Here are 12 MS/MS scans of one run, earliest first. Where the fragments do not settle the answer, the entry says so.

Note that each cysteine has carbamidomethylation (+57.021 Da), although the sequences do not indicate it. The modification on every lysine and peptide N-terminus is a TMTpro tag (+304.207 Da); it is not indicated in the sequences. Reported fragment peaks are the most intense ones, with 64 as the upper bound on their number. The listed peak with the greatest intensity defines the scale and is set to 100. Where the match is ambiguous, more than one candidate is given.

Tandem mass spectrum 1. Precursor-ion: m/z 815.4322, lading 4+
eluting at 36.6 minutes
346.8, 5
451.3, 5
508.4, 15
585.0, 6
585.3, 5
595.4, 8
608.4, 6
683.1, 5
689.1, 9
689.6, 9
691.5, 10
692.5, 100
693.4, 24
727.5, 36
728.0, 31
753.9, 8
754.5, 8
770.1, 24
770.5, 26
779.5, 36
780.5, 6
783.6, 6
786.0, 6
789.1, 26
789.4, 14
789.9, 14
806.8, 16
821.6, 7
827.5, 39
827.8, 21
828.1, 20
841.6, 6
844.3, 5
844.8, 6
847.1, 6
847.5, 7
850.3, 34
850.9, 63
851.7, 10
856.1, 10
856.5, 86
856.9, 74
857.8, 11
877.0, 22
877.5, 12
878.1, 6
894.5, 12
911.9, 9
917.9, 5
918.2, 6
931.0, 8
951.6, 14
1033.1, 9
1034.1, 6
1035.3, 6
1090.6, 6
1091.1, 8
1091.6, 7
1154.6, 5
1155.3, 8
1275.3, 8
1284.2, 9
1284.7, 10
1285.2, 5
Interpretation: KGGQVHHGTQNPSQDQGN(deam)SPSGK
Estimated probability: 95%
Monoisotopic mass: 3257.6959 Da
Assignments: 692.5 y4, 856.5 b19³⁺, 827.5 b18³⁺, 727.5 b15³⁺, 779.5 y5, 728.0 y18³⁺, 770.5 b16³⁺, 693.4 y4 M+1, 877.0 b11²⁺, 508.4 y2, 789.4 b17³⁺, 951.6 y7 or a4, 894.5 y6, 1284.2 b19²⁺, 1033.1 b14²⁺, 689.1 b14³⁺, 1275.3 b19-H2O²⁺, 595.4 y3, 753.9 y12²⁺, 780.5 y5 M+1, 1090.6 b15²⁺, 608.4 b6²⁺, 346.8 y4²⁺, 1154.6 b16²⁺, 451.3 y1

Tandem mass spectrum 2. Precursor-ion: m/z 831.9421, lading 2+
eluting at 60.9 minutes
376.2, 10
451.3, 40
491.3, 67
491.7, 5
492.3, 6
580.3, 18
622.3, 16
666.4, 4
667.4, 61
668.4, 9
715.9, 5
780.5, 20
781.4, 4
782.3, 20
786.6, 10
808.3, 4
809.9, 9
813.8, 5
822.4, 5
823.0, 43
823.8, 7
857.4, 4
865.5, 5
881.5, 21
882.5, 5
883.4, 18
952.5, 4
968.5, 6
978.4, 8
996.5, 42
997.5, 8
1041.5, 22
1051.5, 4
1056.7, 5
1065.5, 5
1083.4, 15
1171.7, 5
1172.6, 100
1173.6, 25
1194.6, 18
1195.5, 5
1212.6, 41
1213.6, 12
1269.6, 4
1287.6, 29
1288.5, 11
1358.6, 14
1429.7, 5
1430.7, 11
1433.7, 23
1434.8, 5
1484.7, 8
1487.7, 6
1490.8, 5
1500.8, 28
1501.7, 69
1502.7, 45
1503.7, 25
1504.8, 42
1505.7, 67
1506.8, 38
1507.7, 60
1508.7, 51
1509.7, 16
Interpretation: ADMCTLSEK
Estimated probability: 99%
Monoisotopic mass: 1661.8614 Da
Specificity: one end was not made by the enzyme
Assignments: 1172.6 y7, 491.3 b2, 667.4 y3, 823.0 precursor-H2O²⁺, 996.5 b6, 1212.6 b8, 451.3 y1, 1287.6 y8, 1173.6 y7 M+1, 1041.5 y6, 881.5 y5, 780.5 y4, 782.3 b4, 580.3 y2, 883.4 b5, 1194.6 b8-H2O, 622.3 b3, 1083.4 b7, 1213.6 b8 M+1, 1288.5 y8 M+1, 376.2 b1, 668.4 y3 M+1, 997.5 b6 M+1, 978.4 b6-H2O, 968.5 a6, 882.5 y5 M+1, 1065.5 b7-H2O, 865.5 b5-H2O, 1269.6 y8-H2O, 781.4 y4 M+1

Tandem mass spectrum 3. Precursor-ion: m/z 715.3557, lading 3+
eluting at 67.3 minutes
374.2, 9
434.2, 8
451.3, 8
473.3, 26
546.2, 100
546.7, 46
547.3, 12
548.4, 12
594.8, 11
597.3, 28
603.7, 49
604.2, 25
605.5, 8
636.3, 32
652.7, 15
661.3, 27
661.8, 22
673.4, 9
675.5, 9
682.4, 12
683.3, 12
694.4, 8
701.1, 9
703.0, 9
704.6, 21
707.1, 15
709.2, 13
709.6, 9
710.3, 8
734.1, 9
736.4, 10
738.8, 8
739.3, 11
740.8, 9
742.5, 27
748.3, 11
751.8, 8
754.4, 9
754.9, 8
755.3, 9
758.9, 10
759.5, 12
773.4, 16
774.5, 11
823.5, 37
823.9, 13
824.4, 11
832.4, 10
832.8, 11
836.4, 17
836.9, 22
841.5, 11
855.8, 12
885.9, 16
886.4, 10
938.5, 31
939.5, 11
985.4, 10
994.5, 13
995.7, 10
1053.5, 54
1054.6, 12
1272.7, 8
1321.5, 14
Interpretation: EYILN(deam)DTGCHYVGAAR
Estimated probability: 99%
Monoisotopic mass: 2143.0329 Da
Assignments: 546.2 y10²⁺, 1053.5 b6, 603.7 y11²⁺, 823.5 b4, 636.3 y6, 938.5 b5, 597.3 b2, 661.3 y12²⁺, 473.3 y5, 836.4 b11²⁺, 773.4 y7, 885.9 b12²⁺, 1321.5 y12, 682.4 a3, 855.8 y15²⁺, 1054.6 b6 M+1, 939.5 b5 M+1, 985.4 b15²⁺, 374.2 y4, 754.9 b10²⁺, 434.2 b1

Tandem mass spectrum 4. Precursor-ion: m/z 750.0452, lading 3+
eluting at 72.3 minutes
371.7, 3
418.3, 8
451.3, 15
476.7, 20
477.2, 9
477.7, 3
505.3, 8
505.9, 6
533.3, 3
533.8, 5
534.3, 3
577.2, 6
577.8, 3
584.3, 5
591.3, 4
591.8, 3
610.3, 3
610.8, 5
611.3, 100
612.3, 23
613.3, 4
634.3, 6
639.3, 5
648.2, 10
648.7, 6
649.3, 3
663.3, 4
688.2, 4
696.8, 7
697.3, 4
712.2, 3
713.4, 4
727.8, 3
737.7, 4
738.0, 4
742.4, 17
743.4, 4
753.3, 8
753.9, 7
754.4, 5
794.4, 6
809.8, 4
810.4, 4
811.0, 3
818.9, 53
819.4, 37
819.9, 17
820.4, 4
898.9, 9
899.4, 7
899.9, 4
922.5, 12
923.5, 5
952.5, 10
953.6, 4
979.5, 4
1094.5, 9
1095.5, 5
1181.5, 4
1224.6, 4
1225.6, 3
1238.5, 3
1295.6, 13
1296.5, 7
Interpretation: IDTCQGDSGGPLMCK isolated at M+1
Estimated probability: 99%
Monoisotopic mass: 2246.0991 Da
Assignments: 611.3 y2, 818.9 b13²⁺, 612.3 y2 M+1, 476.7 y5²⁺, 742.4 y3, 451.3 y1, 1295.6 b10, 922.5 b5, 648.2 b10²⁺, 952.5 y5, 1094.5 b7, 898.9 b14²⁺, 505.3 a2 or y6²⁺, 418.3 b1, 753.3 b12²⁺, 696.8 b11²⁺, 1296.5 b10 M+1, 794.4 b4, 634.3 b3, 577.2 y8²⁺, 1095.5 b7 M+1, 923.5 b5 M+1, 533.8 y7²⁺, 591.3 b8²⁺, 1181.5 b8, 953.6 y5 M+1, 743.4 y3 M+1, 979.5 b6, 663.3 y10²⁺, 533.3 b2, 1238.5 b9, 371.7 y3²⁺

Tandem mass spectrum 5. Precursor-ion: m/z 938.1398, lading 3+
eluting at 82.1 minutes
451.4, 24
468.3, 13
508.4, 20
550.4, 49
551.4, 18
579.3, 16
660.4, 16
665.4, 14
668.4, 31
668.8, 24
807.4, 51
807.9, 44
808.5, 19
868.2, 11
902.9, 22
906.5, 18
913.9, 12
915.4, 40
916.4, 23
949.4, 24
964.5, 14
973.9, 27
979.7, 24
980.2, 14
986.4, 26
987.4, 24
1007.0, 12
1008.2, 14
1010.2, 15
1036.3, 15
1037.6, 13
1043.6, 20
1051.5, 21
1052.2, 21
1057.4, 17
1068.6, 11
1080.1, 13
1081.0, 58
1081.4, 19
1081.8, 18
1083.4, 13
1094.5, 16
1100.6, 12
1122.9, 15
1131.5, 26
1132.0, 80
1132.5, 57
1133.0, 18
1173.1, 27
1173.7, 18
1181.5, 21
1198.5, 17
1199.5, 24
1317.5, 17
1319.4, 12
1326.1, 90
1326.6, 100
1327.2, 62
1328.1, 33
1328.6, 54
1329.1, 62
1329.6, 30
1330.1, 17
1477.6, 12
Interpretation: YTCGEAPDYDRSQ(deam)WLDVK
Estimated probability: 45%
Alternative assignments: YTCGEAPDYDRSQWLDVK isolated at M+1, probability 45%
Deamidation and a 13C precursor both add about 1 Da.
Assignments under the best match: 1132.0 b16²⁺, 550.4 y2, 807.9 y10²⁺, 915.4 b5, 986.4 b6, 668.8 y8²⁺, 451.4 y1, 949.4 y13²⁺, 916.4 b5 M+1, 1181.5 b17²⁺, 551.4 y2 M+1, 1198.5 b8, 1122.9 y16²⁺ or b16-H2O²⁺, 665.4 y3, 964.5 y5, 468.3 b1, 1083.4 b7, 913.9 y12²⁺

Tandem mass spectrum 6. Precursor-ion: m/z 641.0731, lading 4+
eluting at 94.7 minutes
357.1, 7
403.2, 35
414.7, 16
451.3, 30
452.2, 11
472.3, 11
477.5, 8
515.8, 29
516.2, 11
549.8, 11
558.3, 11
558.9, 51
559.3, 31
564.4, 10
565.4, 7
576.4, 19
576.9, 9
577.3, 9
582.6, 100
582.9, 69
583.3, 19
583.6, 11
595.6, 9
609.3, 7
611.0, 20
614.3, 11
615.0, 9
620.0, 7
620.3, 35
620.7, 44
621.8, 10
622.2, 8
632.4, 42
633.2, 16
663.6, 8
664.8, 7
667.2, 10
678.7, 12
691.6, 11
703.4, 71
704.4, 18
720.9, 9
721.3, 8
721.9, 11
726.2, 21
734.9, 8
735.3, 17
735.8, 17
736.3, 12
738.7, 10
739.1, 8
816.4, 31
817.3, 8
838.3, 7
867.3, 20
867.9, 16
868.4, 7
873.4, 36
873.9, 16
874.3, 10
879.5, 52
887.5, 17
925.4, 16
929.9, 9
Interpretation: IGTHN(deam)GTFHCDEALACALLR
Estimated probability: 95%
Monoisotopic mass: 2560.2487 Da
Assignments: 582.6 b13³⁺, 703.4 y6, 632.4 y5, 873.4 b13²⁺, 620.3 b14³⁺, 816.4 y7, 576.4 b3, 704.4 y6 M+1, 887.5 y8, 633.2 y5 M+1, 925.4 y16²⁺, 867.9 y15²⁺, 414.7 b5²⁺, 472.3 y4, 614.3 y5-H2O, 929.9 b14²⁺, 817.3 y7 M+1, 357.1 b4²⁺, 838.3 b12²⁺

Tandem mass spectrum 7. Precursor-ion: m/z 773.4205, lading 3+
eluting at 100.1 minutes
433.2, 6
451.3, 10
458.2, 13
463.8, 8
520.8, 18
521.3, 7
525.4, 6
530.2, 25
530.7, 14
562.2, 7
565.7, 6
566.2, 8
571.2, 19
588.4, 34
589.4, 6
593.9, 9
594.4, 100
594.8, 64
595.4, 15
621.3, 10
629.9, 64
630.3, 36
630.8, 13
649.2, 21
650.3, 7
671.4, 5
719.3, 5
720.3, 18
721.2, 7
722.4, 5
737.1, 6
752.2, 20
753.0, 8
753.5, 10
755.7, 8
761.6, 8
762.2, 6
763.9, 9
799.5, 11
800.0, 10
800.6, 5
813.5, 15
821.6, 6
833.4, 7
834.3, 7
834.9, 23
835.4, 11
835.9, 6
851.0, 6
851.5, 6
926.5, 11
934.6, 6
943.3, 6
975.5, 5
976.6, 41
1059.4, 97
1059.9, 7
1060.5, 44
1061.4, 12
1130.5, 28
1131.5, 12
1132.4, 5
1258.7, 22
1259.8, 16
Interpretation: VLAPQINFAPEIASEEER isolated at M+1
Estimated probability: 99%
Monoisotopic mass: 2316.2286 Da
Assignments: 594.4 b8²⁺, 1059.4 y9, 629.9 b9²⁺, 588.4 b3, 1130.5 y10, 530.2 y9²⁺, 834.9 b13²⁺, 1258.7 b9, 649.2 y5, 720.3 y6, 520.8 b7²⁺, 1259.8 b9 M+1, 813.5 b5, 1131.5 y10 M+1, 799.5 b12²⁺, 926.5 b6, 566.2 y10²⁺, 650.3 y5 M+1, 833.4 y7, 721.2 y6 M+1, 562.2 y4, 589.4 b3 M+1, 433.2 y3

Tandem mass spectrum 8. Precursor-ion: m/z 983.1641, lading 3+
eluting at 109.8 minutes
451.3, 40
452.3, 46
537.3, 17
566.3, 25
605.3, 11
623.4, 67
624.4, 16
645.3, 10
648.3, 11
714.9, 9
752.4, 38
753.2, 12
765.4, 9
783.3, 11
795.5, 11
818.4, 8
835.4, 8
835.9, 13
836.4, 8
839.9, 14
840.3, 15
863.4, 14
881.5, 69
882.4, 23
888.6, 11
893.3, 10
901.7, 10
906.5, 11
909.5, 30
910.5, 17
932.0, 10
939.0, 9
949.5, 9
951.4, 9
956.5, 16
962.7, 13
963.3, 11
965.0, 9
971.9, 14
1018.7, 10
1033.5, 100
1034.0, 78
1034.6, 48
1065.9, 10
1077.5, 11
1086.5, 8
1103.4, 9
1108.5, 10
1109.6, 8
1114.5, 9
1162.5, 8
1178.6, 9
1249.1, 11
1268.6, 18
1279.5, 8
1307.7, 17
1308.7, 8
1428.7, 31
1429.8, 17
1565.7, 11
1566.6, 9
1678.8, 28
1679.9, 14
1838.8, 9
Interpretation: FPVFNPATEEELCQVEEGDK isolated at M+1
Estimated probability: 99%
Monoisotopic mass: 2945.4614 Da
Assignments: 1033.5 b15²⁺, 881.5 y5, 623.4 y3, 452.3 b1, 451.3 y1, 752.4 y4, 909.5 b5, 1678.8 b12, 566.3 y2, 882.4 y5 M+1, 1268.6 y8, 1307.7 b9, 910.5 b5 M+1, 624.4 y3 M+1, 839.9 b12²⁺, 1679.9 b12 M+1, 863.4 y5-H2O, 1565.7 b11, 1077.5 b7, 648.3 b3, 783.3 b11²⁺, 795.5 b4, 605.3 y3-H2O, 1108.5 y7, 1178.6 b8, 1838.8 b13, 1566.6 b11 M+1, 1162.5 b17²⁺, 1308.7 b9 M+1, 1109.6 y7 M+1

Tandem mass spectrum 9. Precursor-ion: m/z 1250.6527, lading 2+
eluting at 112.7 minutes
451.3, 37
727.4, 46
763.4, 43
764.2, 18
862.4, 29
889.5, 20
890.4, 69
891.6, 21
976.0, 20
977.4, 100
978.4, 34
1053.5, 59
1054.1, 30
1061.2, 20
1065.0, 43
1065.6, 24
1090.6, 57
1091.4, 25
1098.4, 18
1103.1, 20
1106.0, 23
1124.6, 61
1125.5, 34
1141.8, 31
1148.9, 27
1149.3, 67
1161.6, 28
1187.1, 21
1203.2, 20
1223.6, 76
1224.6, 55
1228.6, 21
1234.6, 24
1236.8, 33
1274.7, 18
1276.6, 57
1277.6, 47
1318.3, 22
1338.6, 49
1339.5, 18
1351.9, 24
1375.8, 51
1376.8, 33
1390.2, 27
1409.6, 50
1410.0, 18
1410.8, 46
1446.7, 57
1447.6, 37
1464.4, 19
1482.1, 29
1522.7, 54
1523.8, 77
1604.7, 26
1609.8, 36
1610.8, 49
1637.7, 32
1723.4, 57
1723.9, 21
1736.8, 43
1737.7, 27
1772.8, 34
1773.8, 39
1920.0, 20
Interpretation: TQNDVDIADVAYYFEK isolated at M+1
Estimated probability: 99%
Monoisotopic mass: 2498.2826 Da
Assignments: 977.4 b6, 1223.6 y7, 890.4 y4, 1124.6 y6, 1053.5 y5, 1276.6 b9, 1090.6 b7, 1446.7 b11, 1224.6 y7 M+1, 1522.7 y10, 1375.8 b10, 1409.6 y9, 1338.6 y8, 1277.6 b9 M+1, 727.4 y3, 763.4 b4, 1736.8 y12, 1773.8 b13 M+1, 1447.6 b11 M+1, 451.3 y1, 1609.8 b12, 978.4 b6 M+1, 1125.5 y6 M+1, 1772.8 b13, 1376.8 b10 M+1, 1637.7 y11, 862.4 b5, 1161.6 b8, 1737.7 y12 M+1, 1091.4 b7 M+1, 891.6 y4 M+1, 1920.0 b14, 764.2 b4 M+1, 1339.5 y8 M+1

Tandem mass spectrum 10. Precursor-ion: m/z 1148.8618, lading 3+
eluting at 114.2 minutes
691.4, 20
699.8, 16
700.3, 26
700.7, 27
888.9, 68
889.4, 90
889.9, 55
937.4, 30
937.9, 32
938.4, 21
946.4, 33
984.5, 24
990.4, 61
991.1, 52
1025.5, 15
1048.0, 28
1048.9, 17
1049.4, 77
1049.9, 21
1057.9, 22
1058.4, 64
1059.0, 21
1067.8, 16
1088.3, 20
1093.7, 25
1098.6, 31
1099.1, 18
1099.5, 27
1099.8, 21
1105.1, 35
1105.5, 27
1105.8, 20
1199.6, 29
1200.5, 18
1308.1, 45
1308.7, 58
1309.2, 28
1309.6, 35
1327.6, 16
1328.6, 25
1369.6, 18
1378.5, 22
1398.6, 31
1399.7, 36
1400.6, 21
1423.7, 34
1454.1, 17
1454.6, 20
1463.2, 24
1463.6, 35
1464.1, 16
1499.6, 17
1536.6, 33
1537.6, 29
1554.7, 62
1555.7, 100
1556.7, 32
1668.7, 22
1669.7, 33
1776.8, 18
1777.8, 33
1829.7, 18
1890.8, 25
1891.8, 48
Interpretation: WESNYNTQATNYNPGDQSTDYGIFQIN
Estimated probability: 90%
Monoisotopic mass: 3443.5503 Da
Specificity: one end was not made by the enzyme
Assignments: 1554.7 y14, 1536.6 b24²⁺, 1098.6 b6, 1398.6 b9, 1199.6 b7, 1890.8 b13, 984.5 b5, 1668.7 y15, 691.4 y6, 1200.5 b7 M+1, 1776.8 b12, 1499.6 b10, 699.8 b9²⁺, 1327.6 b8

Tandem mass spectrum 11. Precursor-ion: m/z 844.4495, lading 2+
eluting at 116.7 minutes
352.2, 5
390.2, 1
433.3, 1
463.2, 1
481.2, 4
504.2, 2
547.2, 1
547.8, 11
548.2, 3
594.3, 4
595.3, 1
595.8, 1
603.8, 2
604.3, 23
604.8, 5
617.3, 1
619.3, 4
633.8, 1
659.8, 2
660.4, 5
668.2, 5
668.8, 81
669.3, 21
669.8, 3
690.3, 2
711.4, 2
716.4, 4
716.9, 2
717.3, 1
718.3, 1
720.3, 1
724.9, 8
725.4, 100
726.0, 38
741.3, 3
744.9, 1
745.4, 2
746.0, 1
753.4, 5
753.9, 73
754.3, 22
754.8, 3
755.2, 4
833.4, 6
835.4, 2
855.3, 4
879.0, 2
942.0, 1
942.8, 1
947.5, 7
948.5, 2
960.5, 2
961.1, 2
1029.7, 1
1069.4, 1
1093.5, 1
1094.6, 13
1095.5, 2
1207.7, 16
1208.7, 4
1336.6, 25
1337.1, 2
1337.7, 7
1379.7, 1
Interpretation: QGETLNFLEIGY
Estimated probability: 90%
Monoisotopic mass: 1686.8789 Da
Specificity: one end was not made by the enzyme
Assignments: 1336.6 b9, 1207.7 b8, 1094.6 b7, 947.5 b6, 833.4 b5, 352.2 y3, 481.2 y4, 855.3 y7, 1208.7 b8 M+1, 619.3 b3, 594.3 y5, 741.3 y6, 835.4 precursor-H2O²⁺, 1095.5 b7 M+1, 948.5 b6 M+1, 595.3 y5 M+1

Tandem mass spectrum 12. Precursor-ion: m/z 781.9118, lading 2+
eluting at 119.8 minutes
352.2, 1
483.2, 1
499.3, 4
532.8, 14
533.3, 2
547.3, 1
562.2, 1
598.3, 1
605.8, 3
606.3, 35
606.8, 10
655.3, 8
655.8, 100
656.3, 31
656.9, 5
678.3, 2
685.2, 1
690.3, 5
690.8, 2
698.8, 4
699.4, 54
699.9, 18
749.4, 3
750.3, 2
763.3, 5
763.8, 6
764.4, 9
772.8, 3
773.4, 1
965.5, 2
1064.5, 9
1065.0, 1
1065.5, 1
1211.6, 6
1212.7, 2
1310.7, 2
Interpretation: EIMASEVFVSF
Estimated probability: 90%
Monoisotopic mass: 1561.8023 Da
Specificity: one end was not made by the enzyme
Assignments: 1064.5 b7, 1211.6 b8, 499.3 y4, 749.4 b4, 772.8 precursor-H2O²⁺, 965.5 b6, 1310.7 b9, 678.3 b3, 1212.7 b8 M+1, 352.2 y3, 547.3 b2

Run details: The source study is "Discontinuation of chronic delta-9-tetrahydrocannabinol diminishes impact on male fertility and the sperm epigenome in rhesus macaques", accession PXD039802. The origin of the sample is Macaca mulatta. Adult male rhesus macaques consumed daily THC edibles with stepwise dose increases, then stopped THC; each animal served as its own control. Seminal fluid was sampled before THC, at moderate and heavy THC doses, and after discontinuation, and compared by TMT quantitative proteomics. The sample: run type: fraction series; material: seminal fluid; mixed conditions: pre-THC, moderate THC, heavy THC and post-discontinuation samples plus pooled reference. Protease: trypsin. For these measurements the instrument was Orbitrap Fusion. Expect fragment mass errors of up to 0.5 m/z.